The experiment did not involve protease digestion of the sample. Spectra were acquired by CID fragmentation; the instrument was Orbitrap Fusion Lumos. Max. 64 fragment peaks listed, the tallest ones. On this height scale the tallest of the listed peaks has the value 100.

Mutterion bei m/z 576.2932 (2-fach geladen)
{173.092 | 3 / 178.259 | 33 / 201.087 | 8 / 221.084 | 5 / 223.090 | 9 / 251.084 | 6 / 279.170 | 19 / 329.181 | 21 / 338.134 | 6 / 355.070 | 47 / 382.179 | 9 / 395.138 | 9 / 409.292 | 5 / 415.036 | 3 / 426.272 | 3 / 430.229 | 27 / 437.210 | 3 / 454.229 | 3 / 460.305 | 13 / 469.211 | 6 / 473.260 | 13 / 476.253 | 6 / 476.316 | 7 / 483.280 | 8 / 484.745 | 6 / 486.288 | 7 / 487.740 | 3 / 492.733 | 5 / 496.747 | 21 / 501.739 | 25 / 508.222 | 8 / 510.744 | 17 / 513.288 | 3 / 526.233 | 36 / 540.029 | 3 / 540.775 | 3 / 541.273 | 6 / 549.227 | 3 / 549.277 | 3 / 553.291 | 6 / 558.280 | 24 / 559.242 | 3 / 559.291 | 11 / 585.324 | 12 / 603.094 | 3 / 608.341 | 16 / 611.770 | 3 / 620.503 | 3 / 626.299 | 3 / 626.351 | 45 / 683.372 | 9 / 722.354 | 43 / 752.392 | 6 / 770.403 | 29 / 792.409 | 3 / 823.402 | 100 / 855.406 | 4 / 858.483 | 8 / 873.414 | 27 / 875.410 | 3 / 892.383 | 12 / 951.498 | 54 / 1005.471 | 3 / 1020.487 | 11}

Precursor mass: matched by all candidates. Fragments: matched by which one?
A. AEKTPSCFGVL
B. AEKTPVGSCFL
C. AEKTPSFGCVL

Pick B, AEKTPVGSCFL. Count of matched b and y ions: 10 for A, 19 for B and 10 for C.

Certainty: firm
Peak identities: a2 173.092, b2 201.087, internal-CF-CO 223.090, internal-CF 251.084, y2 279.170, b3 329.181, y3 382.179, internal-GSCF 395.138, internal-KTPV 426.272, b4 430.229, b9++ 437.210, y4 469.211, y9++ 476.253, b10-H2O++ 501.739, y5-H2O 508.222, b10++ 510.744, y5 526.233, y10++ 540.775, b6-H2O 608.341, b6 626.351, b7 683.372, y7 722.354, b8-H2O 752.392, b8 770.403, y8 823.402, b9-H2O 855.406, b9 873.414, y9 951.498, b10 1020.487